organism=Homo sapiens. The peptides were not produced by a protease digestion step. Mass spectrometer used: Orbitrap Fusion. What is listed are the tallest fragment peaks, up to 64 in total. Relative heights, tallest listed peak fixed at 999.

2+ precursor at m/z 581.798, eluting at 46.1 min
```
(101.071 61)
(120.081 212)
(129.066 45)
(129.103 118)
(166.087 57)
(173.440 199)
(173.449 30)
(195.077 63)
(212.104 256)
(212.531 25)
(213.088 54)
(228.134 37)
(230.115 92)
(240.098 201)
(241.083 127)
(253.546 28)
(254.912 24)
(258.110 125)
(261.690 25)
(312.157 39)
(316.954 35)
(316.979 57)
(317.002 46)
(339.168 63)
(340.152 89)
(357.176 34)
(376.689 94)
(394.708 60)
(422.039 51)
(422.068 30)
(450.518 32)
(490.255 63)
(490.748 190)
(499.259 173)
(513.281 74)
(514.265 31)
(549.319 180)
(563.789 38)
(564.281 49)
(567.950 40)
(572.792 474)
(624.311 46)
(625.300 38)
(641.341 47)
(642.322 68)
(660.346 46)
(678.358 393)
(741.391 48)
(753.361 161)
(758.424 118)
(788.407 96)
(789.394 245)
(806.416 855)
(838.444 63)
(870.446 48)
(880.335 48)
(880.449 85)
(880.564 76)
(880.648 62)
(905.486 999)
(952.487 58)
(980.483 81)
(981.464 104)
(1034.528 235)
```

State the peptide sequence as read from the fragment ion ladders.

Given a precursor m/z of 581.798 and a charge of 2+, the neutral mass equals 1161.581 Da.

y-ion ladder, read starting at the C-terminus, from H2O plus a proton (19.018):
y1 166.087: +147.069 = F
y? 549.319: +383.232 = a stretch that the mass alone does not identify
y? 678.358: +129.039 = E
y? 806.416: +128.058 = Q
y? 905.486: +99.070 = V
y? 1034.528: +129.042 = E
Subtract the last y ion from the whole peptide (MH+): 128.06 = Q

For the b series, read from the N-terminus and start from a proton (1.007):
b2 258.110: +257.103 = possibly A + W, or E + Q (order not shown)
b3 357.176: +99.066 = V

That gives QEVQE{383.232}F; these steps do not settle the rest.

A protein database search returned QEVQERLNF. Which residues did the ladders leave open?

- RLN: calculated 383.228, observed 383.232
Peptide mass: 1161.578 Da (calculated).

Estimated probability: 99%
Assigned peaks:
- 905.486: y7
- 806.416: y6
- 572.792: precursor-H2O(2+)
- 678.358: y5
- 789.394: y6-NH3
- 1034.528: y8
- 120.081: imm(F)
- 240.098: b2-H2O
- 490.748: b8-NH3(2+)
- 549.319: y4
- 499.259: b8(2+)
- 753.361: b6-NH3
- 241.083: b2-NH3
- 258.110: b2
- 788.407: y6-H2O
- 376.689: b6-H2O(2+)
- 230.115: a2
- 340.152: b3-NH3
- 980.483: b8-NH3
- 513.281: internal-VQER
- 339.168: b3-H2O
- 490.255: b8-H2O(2+)
- 101.071: a1
- 394.708: y6-H2O(2+)
- 166.087: y1
- 660.346: y5-H2O
- 228.134: internal-VQ
- 357.176: b3